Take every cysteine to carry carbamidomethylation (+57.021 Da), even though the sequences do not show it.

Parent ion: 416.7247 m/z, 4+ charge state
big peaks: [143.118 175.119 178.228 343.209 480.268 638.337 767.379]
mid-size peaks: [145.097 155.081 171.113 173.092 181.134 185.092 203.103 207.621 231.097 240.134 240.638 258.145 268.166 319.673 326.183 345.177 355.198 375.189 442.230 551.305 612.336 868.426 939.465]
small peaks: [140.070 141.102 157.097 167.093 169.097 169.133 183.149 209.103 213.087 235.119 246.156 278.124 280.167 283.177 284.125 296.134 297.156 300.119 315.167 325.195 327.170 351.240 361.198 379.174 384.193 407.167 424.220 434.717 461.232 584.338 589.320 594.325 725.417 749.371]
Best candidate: KESPLGLATESAHPAR (prob. 99%)
Mods: none | Elemental formula: C71H118N22O24 | Precursor mass error: +0.5 ppm | Bonds covered: 13 of 15 | Stretches of unproven order: K1-E2, L5-G6
Fragment ions:
  141.102 int(PA-CO)
  143.118 int(LG-CO)
  157.097 int(SP-CO)
  169.097 int(PA)
  171.113 int(LG)
  173.092 b3++
  175.119 y1+
  185.092 int(SP)
  203.103 int(TE-CO)
  209.103 int(AH)
  213.087 int(TE-H2O)
  231.097 int(TE)
  235.119 int(HP)
  240.134 b2-H2O+
  240.638 y4++
  246.156 y2+
  258.145 b2+
  268.166 int(PLG)
  278.124 int(SAH-H2O)
  296.134 int(SAH)
  319.673 y6++
  326.183 y3-NH3+
  327.170 b3-H2O+
  343.209 y3+
  345.177 b3+
  355.198 int(SPLG)
  375.189 y7-H2O++
  384.193 y7++
  424.220 b4-H2O+
  434.717 y8++
  442.230 b4+
  461.232 y9-H2O++
  480.268 y4+
  551.305 y5+
  584.338 a6+
  594.325 b6-H2O+
  612.336 b6+
  638.337 y6+
  725.417 b7+
  749.371 y7-H2O+
  767.379 y7+
  868.426 y8+
  939.465 y9+

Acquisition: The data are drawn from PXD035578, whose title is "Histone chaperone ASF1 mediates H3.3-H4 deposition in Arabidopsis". The sample derives from Arabidopsis thaliana. Experimental condition: strain: Col-0; method: IP-MS, 140 min gradient, Orbitrap. Digestion protease: trypsin. The experiment used HCD for fragmentation.